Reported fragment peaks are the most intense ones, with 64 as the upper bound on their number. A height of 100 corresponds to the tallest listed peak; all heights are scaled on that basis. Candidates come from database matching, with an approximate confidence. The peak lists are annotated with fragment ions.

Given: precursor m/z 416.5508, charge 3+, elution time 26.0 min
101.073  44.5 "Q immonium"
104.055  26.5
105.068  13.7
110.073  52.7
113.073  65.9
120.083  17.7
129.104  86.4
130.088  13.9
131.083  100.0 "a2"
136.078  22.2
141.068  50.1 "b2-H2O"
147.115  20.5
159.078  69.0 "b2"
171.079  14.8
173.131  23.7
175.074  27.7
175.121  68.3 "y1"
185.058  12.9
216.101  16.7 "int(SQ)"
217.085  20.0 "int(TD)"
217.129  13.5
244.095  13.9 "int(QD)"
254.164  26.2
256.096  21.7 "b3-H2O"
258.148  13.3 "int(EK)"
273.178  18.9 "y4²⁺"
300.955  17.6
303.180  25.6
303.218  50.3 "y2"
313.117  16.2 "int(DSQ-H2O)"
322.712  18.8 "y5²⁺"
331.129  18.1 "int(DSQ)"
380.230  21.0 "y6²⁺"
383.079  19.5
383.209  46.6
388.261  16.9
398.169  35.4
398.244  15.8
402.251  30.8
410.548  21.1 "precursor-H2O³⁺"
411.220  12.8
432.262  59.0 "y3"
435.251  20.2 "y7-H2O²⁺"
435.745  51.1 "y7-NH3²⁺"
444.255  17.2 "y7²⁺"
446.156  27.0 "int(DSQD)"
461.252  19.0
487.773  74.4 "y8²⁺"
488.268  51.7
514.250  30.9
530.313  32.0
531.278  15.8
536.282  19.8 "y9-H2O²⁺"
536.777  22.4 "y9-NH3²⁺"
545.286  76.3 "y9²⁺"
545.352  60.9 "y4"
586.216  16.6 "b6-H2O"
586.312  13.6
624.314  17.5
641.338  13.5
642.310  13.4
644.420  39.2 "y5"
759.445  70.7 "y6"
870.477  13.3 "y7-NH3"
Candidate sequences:
1) GTDSQDVIEKR 99%
Modifications: none
Molecular formula: C50H86N16O21
Error: +12.2 ppm
Intensity explained: 57%
Backbone bonds with an ion: 9 of 10
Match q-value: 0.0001
Protein: Guanylate kinase (gmk, A0AB35FXS9)
Position in protein: 139-149
Protein's organism: Leuconostoc gelidum
Neutral mass: 1246.631 Da

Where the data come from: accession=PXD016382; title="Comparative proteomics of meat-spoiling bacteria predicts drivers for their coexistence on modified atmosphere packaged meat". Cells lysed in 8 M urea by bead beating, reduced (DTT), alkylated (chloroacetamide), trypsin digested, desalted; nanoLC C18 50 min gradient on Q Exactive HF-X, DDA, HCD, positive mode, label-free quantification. Sample details: material: bacterial cells; medium: meat simulation medium; time: exponential growth phase. The digestion used trypsin. Instrument used: Q Exactive HF-X. Fragmentation used: HCD.